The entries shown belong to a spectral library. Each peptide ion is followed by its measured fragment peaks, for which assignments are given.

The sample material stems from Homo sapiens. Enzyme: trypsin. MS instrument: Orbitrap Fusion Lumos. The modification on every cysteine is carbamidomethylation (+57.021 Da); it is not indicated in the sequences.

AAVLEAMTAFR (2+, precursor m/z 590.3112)
m/z 120.0800 (75) [F immonium]
m/z 129.1014 (91)
m/z 136.0749 (185)
m/z 143.0808 (96) [b2]
m/z 185.1640 (279)
m/z 187.1435 (123)
m/z 197.1277 (155)
m/z 213.1590 (343)
m/z 215.1382 (289)
m/z 242.1490 (257) [b3]
m/z 247.1071 (177)
m/z 249.1591 (146)
m/z 265.1175 (131)
m/z 277.1542 (210)
m/z 284.1234 (196)
m/z 296.1961 (198)
m/z 314.2070 (490)
m/z 333.1795 (84)
m/z 334.1758 (85)
m/z 360.1914 (999)
m/z 378.2018 (617)
m/z 409.2798 (71)
m/z 427.2904 (100)
m/z 432.2496 (119)
m/z 445.2812 (135)
m/z 449.2755 (93)
m/z 459.2599 (172)
m/z 473.2752 (220)
m/z 477.2698 (158)
m/z 491.2850 (71)
m/z 494.2717 (111) [y4]
m/z 545.3403 (78)
m/z 572.3397 (71)
m/z 625.3121 (213) [y5]
m/z 696.3501 (475) [y6]
m/z 714.8760 (97)
m/z 782.4749 (195)
m/z 816.4979 (89)
m/z 825.3917 (637) [y7]
m/z 938.4761 (506) [y8]
ID confidence: very strong, 99%

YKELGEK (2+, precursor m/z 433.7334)
m/z 98.9838 (42)
m/z 129.1015 (999) [y1-H2O]
m/z 130.0854 (91) [y1-NH3]
m/z 136.0749 (700) [Y immonium]
m/z 147.1120 (160) [y1]
m/z 157.1328 (37)
m/z 175.1191 (34)
m/z 187.0700 (57) [GE internal]
m/z 215.1393 (30)
m/z 225.1225 (24)
m/z 240.1343 (44)
m/z 247.1432 (68)
m/z 258.1453 (44) [y2-H2O]
m/z 275.1385 (68) [b2-NH3]
m/z 276.1553 (36) [y2]
m/z 292.1635 (131) [b2]
m/z 300.1557 (34) [ELG internal]
m/z 333.1764 (204) [y3]
m/z 340.1848 (23)
m/z 340.6860 (184)
m/z 341.1873 (293)
m/z 343.6897 (86) [y6-NH3++]
m/z 352.2022 (153) [y6++]
m/z 411.2204 (60)
m/z 421.2077 (90) [b3]
m/z 424.7298 (32) [parent-H2O++]
m/z 425.2236 (51) [parent-NH3++]
m/z 429.1943 (35) [ELGE internal]
m/z 446.2599 (208) [y4]
m/z 526.2897 (25)
m/z 557.2925 (293) [y5-H2O]
m/z 575.3031 (701) [y5]
m/z 582.3121 (31)
m/z 583.3145 (88)
m/z 594.2522 (27)
m/z 680.3645 (54)
m/z 681.3691 (106)
m/z 685.3810 (38) [y6-H2O]
m/z 703.3970 (417) [y6]
m/z 720.3609 (40) [b6]
ID confidence: very strong, 99%

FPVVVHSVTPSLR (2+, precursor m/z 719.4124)
m/z 136.0743 (72)
m/z 169.1320 (93) [PV-CO internal]
m/z 175.1174 (230) [y1]
m/z 197.1270 (210) [PV internal]
m/z 217.0803 (80)
m/z 217.1319 (197) [a2]
m/z 245.1268 (237) [b2]
m/z 249.1219 (98)
m/z 296.1953 (283) [PVV internal]
m/z 326.1835 (65) [b3-H2O]
m/z 344.1953 (310) [b3]
m/z 395.2640 (123) [PVVV internal]
m/z 415.2691 (141) [a4]
m/z 443.2641 (327) [b4]
m/z 448.7501 (183) [y8++]
m/z 472.2861 (120) [y4]
m/z 514.3362 (95) [a5]
m/z 542.3340 (96) [b5]
m/z 547.8172 (75) [y10++]
m/z 573.3332 (145) [y5]
m/z 575.2748 (70)
m/z 645.8799 (172) [y12++]
m/z 655.3601 (68)
m/z 672.4031 (147) [y6]
m/z 676.3274 (125)
m/z 679.3928 (64) [b6]
m/z 710.9048 (73) [parent-NH3++]
m/z 759.4340 (688) [y7]
m/z 789.4134 (65)
m/z 853.4171 (122)
m/z 854.4382 (94)
m/z 896.4930 (999) [y8]
m/z 904.4319 (81)
m/z 955.5055 (96)
m/z 995.5608 (619) [y9]
m/z 1009.4604 (124)
m/z 1033.4773 (84)
m/z 1094.6282 (296) [y10]
m/z 1109.5321 (64)
m/z 1193.6969 (225) [y11]
ID confidence: very strong, 99%

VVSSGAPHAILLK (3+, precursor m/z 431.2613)
m/z 129.0656 (67) [GA internal]
m/z 129.1019 (180) [y1-H2O]
m/z 130.0860 (177) [y1-NH3]
m/z 136.0754 (81)
m/z 147.0761 (115) [SS-CO internal]
m/z 147.1125 (276) [y1]
m/z 157.0604 (65) [SS-H2O internal]
m/z 171.1489 (999) [a2]
m/z 175.0711 (83) [SS internal]
m/z 199.1437 (194) [b2]
m/z 208.9528 (174)
m/z 210.9499 (83)
m/z 214.0820 (398) [SSG-H2O internal]
m/z 232.0925 (202) [SSG internal]
m/z 235.1187 (165) [PH internal]
m/z 260.1967 (131) [y2]
m/z 275.1346 (111)
m/z 303.1297 (100) [SSGA internal]
m/z 306.1556 (100) [APH internal]
m/z 347.7340 (111) [y6++]
m/z 361.0261 (65)
m/z 373.2805 (69) [y3]
m/z 396.2603 (328) [y7++]
m/z 419.2397 (142) [PHAI internal]
m/z 486.3643 (68) [y4]
m/z 503.8054 (75) [y10++]
m/z 504.3160 (64)
m/z 532.3228 (211) [PHAIL internal]
m/z 547.3153 (119) [y11++]
m/z 557.4011 (132) [y5]
m/z 586.3091 (120)
m/z 608.2784 (100)
m/z 645.4062 (151) [PHAILL internal]
m/z 694.4588 (126) [y6]
m/z 721.3605 (130)
m/z 747.4066 (85)
m/z 791.5107 (546) [y7]
m/z 834.4442 (151)
m/z 919.5655 (123) [y9]
m/z 947.5259 (68)
ID confidence: very strong, 99%

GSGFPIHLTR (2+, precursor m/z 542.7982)
m/z 104.0523 (90)
m/z 110.0708 (58) [H immonium]
m/z 120.0802 (384) [F immonium]
m/z 129.1017 (136)
m/z 130.0857 (114)
m/z 136.0751 (215)
m/z 147.1122 (189)
m/z 175.1185 (81) [y1]
m/z 177.1019 (107)
m/z 183.1487 (63)
m/z 184.0711 (169) [b3-H2O]
m/z 191.0844 (69)
m/z 212.1022 (78)
m/z 260.1971 (70)
m/z 263.6579 (90)
m/z 266.1492 (67)
m/z 303.1447 (99)
m/z 321.1558 (215)
m/z 358.1395 (203)
m/z 368.7266 (266) [y6++]
m/z 389.2505 (93) [y3]
m/z 434.7941 (143)
m/z 435.2951 (423)
m/z 526.3101 (200) [y4]
m/z 575.3401 (69)
m/z 639.3928 (88) [y5]
m/z 710.4041 (68)
m/z 711.4037 (76)
m/z 723.4769 (68)
m/z 736.4465 (999) [y6]
m/z 738.4044 (159)
m/z 765.4162 (90)
m/z 796.4930 (72)
m/z 823.4855 (103)
m/z 824.4879 (165)
m/z 866.4585 (77)
m/z 909.5790 (77)
m/z 937.5706 (139)
m/z 940.5309 (60) [y8]
m/z 953.4942 (157)
ID confidence: very strong, 99%

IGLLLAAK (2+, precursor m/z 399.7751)
m/z 86.0958 (999) [L/I immonium]
m/z 110.0706 (63)
m/z 120.0801 (176)
m/z 129.1015 (100) [y1-H2O]
m/z 130.0855 (47) [y1-NH3]
m/z 143.1172 (118) [a2]
m/z 147.1122 (92) [y1]
m/z 149.1215 (33)
m/z 149.1592 (57)
m/z 171.1121 (145) [b2]
m/z 175.1185 (60)
m/z 183.1492 (23)
m/z 197.1267 (22)
m/z 199.1796 (84) [LL-CO internal]
m/z 200.1391 (25) [y2-H2O]
m/z 218.1489 (120) [y2]
m/z 227.1749 (68) [LL internal]
m/z 239.1743 (58)
m/z 242.1497 (26)
m/z 256.1651 (23) [LAA internal]
m/z 284.1961 (198) [b3]
m/z 289.1861 (201) [y3]
m/z 298.2118 (42) [LLA internal]
m/z 310.2105 (30)
m/z 327.2397 (33)
m/z 340.2606 (27) [LLL internal]
m/z 355.2328 (89)
m/z 369.2447 (22)
m/z 382.1365 (157)
m/z 397.2795 (56) [b4]
m/z 402.2709 (161) [y4]
m/z 423.2971 (23)
m/z 426.2704 (58)
m/z 440.3226 (55)
m/z 468.3176 (48)
m/z 511.3600 (37)
m/z 515.3540 (125) [y5]
m/z 546.2784 (29)
m/z 628.4365 (84) [y6]
m/z 685.4591 (430) [y7]
ID confidence: very strong, 99%